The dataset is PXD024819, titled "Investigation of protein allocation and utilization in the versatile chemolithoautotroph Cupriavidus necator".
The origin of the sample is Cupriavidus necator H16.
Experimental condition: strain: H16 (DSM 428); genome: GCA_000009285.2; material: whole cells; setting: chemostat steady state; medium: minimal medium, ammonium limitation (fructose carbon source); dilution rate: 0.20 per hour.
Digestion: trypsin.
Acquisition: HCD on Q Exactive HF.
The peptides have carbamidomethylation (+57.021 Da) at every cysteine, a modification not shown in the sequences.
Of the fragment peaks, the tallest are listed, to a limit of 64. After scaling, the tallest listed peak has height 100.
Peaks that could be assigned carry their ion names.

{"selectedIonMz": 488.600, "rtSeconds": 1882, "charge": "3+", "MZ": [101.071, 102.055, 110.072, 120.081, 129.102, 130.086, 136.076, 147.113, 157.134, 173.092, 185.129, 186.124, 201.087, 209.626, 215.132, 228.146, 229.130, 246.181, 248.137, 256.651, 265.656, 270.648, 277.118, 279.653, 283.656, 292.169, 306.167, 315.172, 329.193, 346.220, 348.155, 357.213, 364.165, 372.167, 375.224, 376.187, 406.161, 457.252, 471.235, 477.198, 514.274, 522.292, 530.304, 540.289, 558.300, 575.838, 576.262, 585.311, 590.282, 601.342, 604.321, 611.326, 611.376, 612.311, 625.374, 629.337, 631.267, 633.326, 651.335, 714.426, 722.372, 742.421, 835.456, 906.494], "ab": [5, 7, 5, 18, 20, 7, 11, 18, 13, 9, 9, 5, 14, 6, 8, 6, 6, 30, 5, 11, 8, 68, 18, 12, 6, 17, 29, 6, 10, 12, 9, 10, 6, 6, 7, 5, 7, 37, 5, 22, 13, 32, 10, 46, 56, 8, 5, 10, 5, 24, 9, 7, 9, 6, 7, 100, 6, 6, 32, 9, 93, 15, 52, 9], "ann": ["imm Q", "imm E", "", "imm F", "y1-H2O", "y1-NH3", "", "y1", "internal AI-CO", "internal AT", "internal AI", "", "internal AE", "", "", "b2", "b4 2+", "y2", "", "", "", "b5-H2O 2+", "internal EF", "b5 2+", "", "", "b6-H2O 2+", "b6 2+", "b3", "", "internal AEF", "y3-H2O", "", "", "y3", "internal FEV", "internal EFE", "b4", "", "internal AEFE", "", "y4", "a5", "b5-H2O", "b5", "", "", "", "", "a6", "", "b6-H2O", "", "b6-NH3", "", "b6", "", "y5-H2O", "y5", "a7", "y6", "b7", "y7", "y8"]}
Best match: RATQTAIAEFEVK - 99%
PTMs: none; Elemental formula: C64H106N18O21; Theoretical neutral mass: 1462.7780 Da; Bond coverage: 11 of 12; Protein: Large ribosomal subunit protein bL9 (rplI, Q0K9E8); Species: Cupriavidus necator; Neutral mass: 1462.778 Da